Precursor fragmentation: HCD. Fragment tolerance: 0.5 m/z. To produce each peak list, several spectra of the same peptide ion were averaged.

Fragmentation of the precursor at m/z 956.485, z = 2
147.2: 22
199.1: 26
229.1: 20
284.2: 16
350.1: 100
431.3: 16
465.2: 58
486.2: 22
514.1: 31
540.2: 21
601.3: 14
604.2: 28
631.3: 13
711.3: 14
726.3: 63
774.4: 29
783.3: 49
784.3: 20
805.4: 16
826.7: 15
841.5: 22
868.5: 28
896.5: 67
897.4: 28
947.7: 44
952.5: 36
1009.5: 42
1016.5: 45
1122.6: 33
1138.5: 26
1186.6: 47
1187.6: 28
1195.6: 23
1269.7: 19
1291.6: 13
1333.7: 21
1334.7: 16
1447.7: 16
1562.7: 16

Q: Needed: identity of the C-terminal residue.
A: Residue: histidine (H).

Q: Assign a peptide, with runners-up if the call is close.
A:
1. VIHDNFGIIEGLM[+15.9949]TTVH [firm]

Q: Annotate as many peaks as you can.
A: b3 (350.1), b4 (465.2), y5 (604.2), b6 (726.3), y7 (774.4), b7 (783.3), b7 M+1 (784.3), y15-H2O^2 (841.5), a8 (868.5), b8 (896.5), b8 M+1 (897.4), prec-H2O^2 (947.7), b9 (1009.5), y9 (1016.5), b10 (1138.5), y11 (1186.6), y11 M+1 (1187.6), b11 (1195.6), b12-NH3 (1291.6), y12 (1333.7), y12 M+1 (1334.7), y13 (1447.7), y14 (1562.7)

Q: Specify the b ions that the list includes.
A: b3, b4, b6, b7, b8, b9, b10 and b11.

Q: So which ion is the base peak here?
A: m/z 350.1 is due to b3, that is, the first 3 residues (VIH), charge 1+.

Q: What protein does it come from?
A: Glyceraldehyde-3-phosphate dehydrogenase 2, cytosolic (GAPC2, Q09054), residues 165 to 181.

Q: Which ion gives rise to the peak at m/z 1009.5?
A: That peak, m/z 1009.5, is b9: the first 9 residues (VIHDNFGII), charge 1+.